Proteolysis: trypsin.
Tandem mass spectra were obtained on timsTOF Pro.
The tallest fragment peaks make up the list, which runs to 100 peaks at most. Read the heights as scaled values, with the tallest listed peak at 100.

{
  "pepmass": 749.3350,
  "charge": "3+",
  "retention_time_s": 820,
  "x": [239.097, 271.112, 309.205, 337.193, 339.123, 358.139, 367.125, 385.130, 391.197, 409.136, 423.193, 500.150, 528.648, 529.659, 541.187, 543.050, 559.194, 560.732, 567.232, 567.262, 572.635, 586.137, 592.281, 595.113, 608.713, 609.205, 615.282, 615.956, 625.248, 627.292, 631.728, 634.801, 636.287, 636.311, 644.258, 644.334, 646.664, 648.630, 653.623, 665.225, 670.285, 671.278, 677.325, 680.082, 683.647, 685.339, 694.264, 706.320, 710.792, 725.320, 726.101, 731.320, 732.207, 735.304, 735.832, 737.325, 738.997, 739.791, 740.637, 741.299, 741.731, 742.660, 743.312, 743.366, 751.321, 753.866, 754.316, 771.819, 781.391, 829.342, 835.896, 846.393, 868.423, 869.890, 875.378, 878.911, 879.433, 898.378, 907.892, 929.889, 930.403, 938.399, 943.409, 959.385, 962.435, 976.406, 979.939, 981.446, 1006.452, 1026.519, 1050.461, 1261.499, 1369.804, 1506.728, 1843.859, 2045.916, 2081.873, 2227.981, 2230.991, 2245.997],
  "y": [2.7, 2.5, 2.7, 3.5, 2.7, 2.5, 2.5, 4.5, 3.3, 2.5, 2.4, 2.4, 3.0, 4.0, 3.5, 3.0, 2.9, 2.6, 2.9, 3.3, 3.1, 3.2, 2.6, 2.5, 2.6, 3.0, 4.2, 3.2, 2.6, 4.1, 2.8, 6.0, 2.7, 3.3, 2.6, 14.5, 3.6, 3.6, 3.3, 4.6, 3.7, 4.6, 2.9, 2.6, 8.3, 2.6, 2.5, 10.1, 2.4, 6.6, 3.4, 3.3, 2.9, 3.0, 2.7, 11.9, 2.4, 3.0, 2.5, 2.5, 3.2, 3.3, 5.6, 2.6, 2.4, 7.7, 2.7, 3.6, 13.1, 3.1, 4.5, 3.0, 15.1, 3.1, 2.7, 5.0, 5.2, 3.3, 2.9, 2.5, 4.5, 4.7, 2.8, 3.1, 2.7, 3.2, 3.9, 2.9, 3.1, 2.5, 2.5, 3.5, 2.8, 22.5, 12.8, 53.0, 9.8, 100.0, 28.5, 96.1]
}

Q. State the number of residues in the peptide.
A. Residues: 21.

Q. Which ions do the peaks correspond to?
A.
- 644.334: y6+
- 781.391: y7+ +H
- 391.197: y7++
- 868.423: y8+ +S
- 592.281: y11++ +SEV
- 685.339: y13++ +VS
- 1506.728: y14+ +H
- 753.866: y14++
- 878.911: y16++ +SY
- 1843.859: y17+ +S
- 979.939: y18++ +D
- 2045.916: y19+ +S
- 706.320: y20+++ +A
- 976.406: b9+
- 1050.461: b20++
- 627.292: y12-NH3++
- 385.130: b4-H2O+
- 559.194: b6-H2O+
- 1261.499: b12-H2O+
- 2081.873: b20-H2O+
- 2245.997: precursor+

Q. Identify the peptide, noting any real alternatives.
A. EASDSSYHVSSEVSHGNTPQK - 99%